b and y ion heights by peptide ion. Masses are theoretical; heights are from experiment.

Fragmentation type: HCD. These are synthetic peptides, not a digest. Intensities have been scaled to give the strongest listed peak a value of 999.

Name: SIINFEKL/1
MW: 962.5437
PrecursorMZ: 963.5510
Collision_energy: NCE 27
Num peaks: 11
201.12 441 b2
260.20 691 y2
314.21 382 b3
389.24 279 y3
428.25 720 b4
536.31 588 y4
575.32 823 b5
650.35 999 y5
704.36 485 b6
763.43 676 y6
832.46 691 b7

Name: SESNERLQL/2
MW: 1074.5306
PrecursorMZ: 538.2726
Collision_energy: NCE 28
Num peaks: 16
132.10 70 y1
217.08 519 b2
260.16 50 y2
304.11 60 b3
373.24 10 y3
408.70 20 b7 2+
430.24 20 y7 2+
472.73 70 b8 2+
529.35 70 y4
547.20 20 b5
658.39 110 y5
703.30 80 b6
772.43 180 y6
816.38 150 b7
859.46 999 y7
944.44 100 b8

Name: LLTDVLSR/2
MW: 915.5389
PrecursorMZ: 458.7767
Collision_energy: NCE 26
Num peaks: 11
175.12 10 y1
227.18 210 b2
262.15 30 y2
328.22 20 b3
345.69 20 y6 2+
375.24 80 y3
402.23 10 y7 2+
474.30 140 y4
589.33 150 y5
690.38 999 y6
803.46 120 y7

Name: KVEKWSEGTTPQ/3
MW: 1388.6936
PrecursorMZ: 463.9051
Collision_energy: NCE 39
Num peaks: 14
147.08 639 y1
228.17 60 b2
244.13 999 y2
345.18 10 y3
357.21 150 b3
472.75 20 b8 2+
485.31 90 b4
523.27 30 b9 2+
573.79 20 b10 2+
671.39 30 b5
758.42 30 b6
887.46 20 b7
944.48 30 b8
1045.53 30 b9

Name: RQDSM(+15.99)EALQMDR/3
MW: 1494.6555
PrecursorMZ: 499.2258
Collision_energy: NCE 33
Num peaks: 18
175.12 599 y1
285.17 50 b2
290.15 140 y2
317.63 90 b5 2+
331.67 30 y5 2+
382.16 270 b6 2+
400.19 210 b3
417.67 30 b7 2+
421.19 440 y3
487.23 300 b4
549.24 989 y4
634.26 380 b5
662.33 999 y5
733.37 250 y6
763.30 659 b6
834.34 380 b7
862.41 120 y7
947.43 70 b8